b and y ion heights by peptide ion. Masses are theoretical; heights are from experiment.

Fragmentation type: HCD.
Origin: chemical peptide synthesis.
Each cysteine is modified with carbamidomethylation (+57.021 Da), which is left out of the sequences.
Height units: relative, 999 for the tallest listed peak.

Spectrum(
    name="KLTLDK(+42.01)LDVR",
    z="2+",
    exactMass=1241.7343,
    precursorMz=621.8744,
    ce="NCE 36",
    ions=[(175.119, 140, "y1"), (242.186, 100, "b2"), (274.187, 999, "y2"), (343.234, 40, "b3"), (389.214, 40, "y3"), (456.318, 20, "b4"), (502.298, 40, "y4"), (571.345, 40, "b5"), (672.404, 290, "y5"), (741.451, 20, "b6"), (787.431, 270, "y6"), (854.535, 20, "b7"), (900.515, 240, "y7"), (969.562, 100, "b8"), (1001.563, 799, "y8"), (1114.647, 350, "y9")]
)

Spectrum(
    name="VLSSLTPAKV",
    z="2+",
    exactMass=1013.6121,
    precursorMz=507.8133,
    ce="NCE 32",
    ions=[(118.086, 20, "y1"), (213.160, 360, "b2"), (246.181, 140, "y2"), (300.192, 50, "b3"), (317.218, 30, "y3"), (387.224, 10, "b4"), (414.271, 679, "y4"), (449.274, 30, "b9(2+)"), (515.319, 210, "y5"), (628.403, 60, "y6"), (698.408, 60, "b7"), (715.435, 140, "y7"), (769.445, 40, "b8"), (802.467, 999, "y8"), (897.540, 30, "b9"), (915.551, 140, "y9")]
)

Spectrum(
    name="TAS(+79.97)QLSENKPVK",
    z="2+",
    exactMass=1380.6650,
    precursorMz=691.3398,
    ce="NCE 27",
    ions=[(147.113, 310, "y1"), (173.092, 200, "b2"), (340.090, 70, "b3"), (343.234, 529, "y3"), (471.329, 90, "y4"), (521.798, 300, "y9(2+)"), (585.372, 210, "y5"), (605.297, 370, "y10(2+)"), (714.414, 170, "y6"), (801.446, 999, "y7"), (914.531, 490, "y8"), (1042.589, 280, "y9")]
)

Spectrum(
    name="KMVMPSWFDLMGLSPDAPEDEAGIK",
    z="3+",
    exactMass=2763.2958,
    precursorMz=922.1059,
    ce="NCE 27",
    ions=[(147.113, 30, "y1"), (317.218, 20, "y3"), (359.211, 50, "b3"), (388.255, 40, "y4"), (429.714, 60, "y8(2+)"), (465.232, 20, "y9(2+)"), (490.252, 210, "b4"), (517.298, 50, "y5"), (561.759, 30, "b9(2+)"), (571.272, 659, "y11(2+)"), (614.788, 230, "y12(2+)"), (618.301, 50, "b10(2+)"), (632.325, 40, "y6"), (674.336, 20, "b6"), (683.821, 30, "b11(2+)"), (712.332, 120, "b12(2+)"), (761.368, 20, "y7"), (765.361, 20, "y15(2+)"), (768.874, 50, "b13(2+)"), (812.390, 100, "b14(2+)"), (858.420, 410, "y8"), (860.416, 70, "b7"), (879.417, 20, "y17(2+)"), (929.457, 180, "y9"), (1007.484, 30, "b8"), (1044.484, 110, "y10"), (1122.511, 100, "b9"), (1124.510, 30, "b20(2+)"), (1138.033, 10, "y21(2+)"), (1141.537, 999, "y11"), (1228.569, 340, "y12"), (1235.595, 130, "b10"), (1341.653, 30, "y13"), (1366.636, 90, "b11"), (1398.675, 80, "y14"), (1423.657, 160, "b12"), (1529.715, 20, "y15"), (1536.741, 80, "b13"), (1623.773, 110, "b14")]
)

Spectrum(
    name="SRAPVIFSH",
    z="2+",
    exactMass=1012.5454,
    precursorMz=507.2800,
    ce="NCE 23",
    ions=[(156.077, 829, "y1"), (243.109, 509, "y2"), (244.140, 60, "b2"), (315.178, 30, "b3"), (386.229, 70, "b7(2+)"), (390.177, 270, "y3"), (429.745, 50, "b8(2+)"), (503.261, 100, "y4"), (511.299, 130, "b5"), (624.383, 420, "b6"), (699.382, 50, "y6"), (770.420, 80, "y7"), (771.451, 649, "b7"), (858.483, 999, "b8")]
)

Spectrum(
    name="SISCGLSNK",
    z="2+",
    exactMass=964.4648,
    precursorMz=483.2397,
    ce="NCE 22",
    ions=[(147.113, 10, "y1"), (201.123, 310, "b2"), (261.156, 10, "y2"), (288.155, 40, "b3"), (348.188, 40, "y3"), (383.182, 170, "y7(2+)"), (439.724, 30, "y8(2+)"), (518.293, 80, "y5"), (678.324, 90, "y6"), (765.356, 999, "y7")]
)

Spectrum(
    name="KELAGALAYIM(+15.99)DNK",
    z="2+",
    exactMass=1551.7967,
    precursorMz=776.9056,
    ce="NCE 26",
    ions=[(147.113, 150, "y1"), (258.145, 260, "b2"), (261.156, 759, "y2"), (371.229, 490, "b3"), (376.183, 240, "y3"), (442.266, 480, "b4"), (499.287, 230, "b5"), (523.218, 400, "y4"), (570.325, 559, "b6"), (636.302, 420, "y5"), (683.409, 659, "b7"), (703.853, 50, "b13(2+)"), (754.446, 609, "b8"), (799.365, 589, "y6"), (870.403, 999, "y7"), (917.509, 490, "b9"), (983.487, 779, "y8"), (1030.593, 450, "b10"), (1054.524, 280, "y9"), (1111.545, 959, "y10"), (1177.629, 130, "b11"), (1182.582, 749, "y11"), (1292.656, 330, "b12"), (1295.666, 729, "y12"), (1406.698, 60, "b13"), (1424.709, 320, "y13")]
)

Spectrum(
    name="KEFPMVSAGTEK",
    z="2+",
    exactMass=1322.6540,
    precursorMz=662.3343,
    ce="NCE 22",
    ions=[(147.113, 120, "y1"), (258.145, 190, "b2"), (276.155, 40, "y2"), (377.203, 40, "y3"), (405.213, 759, "b3"), (434.225, 70, "y4"), (460.231, 130, "y9(2+)"), (502.266, 20, "b4"), (505.262, 50, "y5"), (533.766, 360, "y10(2+)"), (589.282, 20, "b11(2+)"), (592.294, 260, "y6"), (598.287, 30, "y11(2+)"), (633.307, 50, "b5"), (691.362, 90, "y7"), (732.375, 150, "b6"), (819.407, 30, "b7"), (919.455, 999, "y9"), (947.466, 10, "b9"), (1048.513, 60, "b10"), (1066.524, 589, "y10"), (1177.556, 120, "b11"), (1195.566, 569, "y11")]
)

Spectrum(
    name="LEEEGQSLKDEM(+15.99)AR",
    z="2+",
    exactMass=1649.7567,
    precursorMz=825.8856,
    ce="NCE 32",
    ions=[(175.119, 210, "y1"), (243.134, 999, "b2"), (246.156, 131, "y2"), (372.177, 421, "b3"), (393.191, 131, "y3"), (483.240, 79, "y8(2+)"), (501.219, 210, "b4"), (522.234, 421, "y4"), (547.269, 53, "y9(2+)"), (558.241, 53, "b5"), (575.780, 447, "y10(2+)"), (637.261, 552, "y5"), (640.301, 473, "y11(2+)"), (686.299, 79, "b6"), (704.822, 736, "y12(2+)"), (765.356, 579, "y6"), (769.344, 394, "y13(2+)"), (773.331, 105, "b7"), (878.440, 342, "y7"), (886.415, 53, "b8"), (965.472, 736, "y8"), (1014.510, 26, "b9"), (1093.531, 131, "y9"), (1129.537, 184, "b10"), (1150.552, 447, "y10"), (1258.580, 53, "b11"), (1279.595, 184, "y11"), (1408.637, 158, "y12")]
)

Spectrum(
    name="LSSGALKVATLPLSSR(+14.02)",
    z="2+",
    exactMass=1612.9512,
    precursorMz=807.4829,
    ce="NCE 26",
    ions=[(189.135, 40, "y1"), (416.214, 160, "b5"), (529.298, 280, "b6"), (573.336, 470, "y5"), (599.880, 80, "y11(2+)"), (657.393, 270, "b7"), (686.420, 150, "y6"), (707.425, 290, "y14(2+)"), (750.941, 80, "y15(2+)"), (756.461, 639, "b8"), (787.467, 380, "y7"), (827.499, 340, "b9"), (858.504, 999, "y8"), (957.573, 859, "y9"), (1041.630, 220, "b11"), (1085.668, 579, "y10"), (1198.752, 50, "y11")]
)

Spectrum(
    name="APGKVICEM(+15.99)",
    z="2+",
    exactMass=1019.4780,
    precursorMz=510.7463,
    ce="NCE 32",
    ions=[(166.053, 859, "y1"), (169.097, 180, "b2"), (226.119, 70, "b3"), (295.096, 200, "y2"), (354.214, 110, "b4"), (363.702, 20, "b7(2+)"), (428.223, 20, "b8(2+)"), (453.282, 160, "b5"), (455.126, 529, "y3"), (475.228, 999, "y8(2+)"), (566.366, 200, "b6"), (568.211, 140, "y4"), (667.279, 30, "y5"), (726.397, 120, "b7"), (795.374, 50, "y6"), (852.395, 450, "y7"), (855.439, 140, "b8"), (949.448, 130, "y8")]
)

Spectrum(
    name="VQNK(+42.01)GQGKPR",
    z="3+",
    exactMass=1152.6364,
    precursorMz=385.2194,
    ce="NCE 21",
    ions=[(228.134, 170, "b2"), (272.172, 70, "y2"), (285.156, 30, "b5(2+)"), (321.688, 40, "y6(2+)"), (406.741, 100, "y7(2+)"), (457.288, 30, "y4"), (463.762, 999, "y8(2+)"), (527.791, 420, "y9(2+)"), (642.368, 30, "y6")]
)